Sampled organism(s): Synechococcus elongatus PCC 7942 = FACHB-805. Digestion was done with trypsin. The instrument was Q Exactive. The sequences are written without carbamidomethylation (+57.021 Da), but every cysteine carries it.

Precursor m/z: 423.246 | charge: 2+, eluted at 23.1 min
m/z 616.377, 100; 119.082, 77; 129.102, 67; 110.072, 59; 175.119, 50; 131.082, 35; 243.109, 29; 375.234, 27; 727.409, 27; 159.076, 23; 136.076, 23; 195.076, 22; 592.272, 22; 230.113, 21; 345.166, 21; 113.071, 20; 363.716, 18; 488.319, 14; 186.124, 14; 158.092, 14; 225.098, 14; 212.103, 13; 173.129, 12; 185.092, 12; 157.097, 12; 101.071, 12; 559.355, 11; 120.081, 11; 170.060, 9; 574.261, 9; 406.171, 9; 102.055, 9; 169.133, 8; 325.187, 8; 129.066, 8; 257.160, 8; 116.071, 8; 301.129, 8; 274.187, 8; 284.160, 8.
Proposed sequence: TQGAITVR
Confidence in the match: 99%
Chemical formula: C35H64N12O12
Monoisotopic mass: 844.4767 Da
Explained intensity: 37%
Bonds covered: 6 of 7
Residues the ladder does not order: T1-Q2
Fragment annotation: 616.377 (y6+) | 175.119 (y1+) | 375.234 (y3+) | 727.409 (y7-NH3+) | 230.113 (b2+) | 363.716 (y7-H2O++) | 488.319 (y4+) | 158.092 (y1-NH3+) | 212.103 (b2-H2O+) | 101.071 (immonium Q) | 559.355 (y5+) | 257.160 (y2-NH3+) | 274.187 (y2+)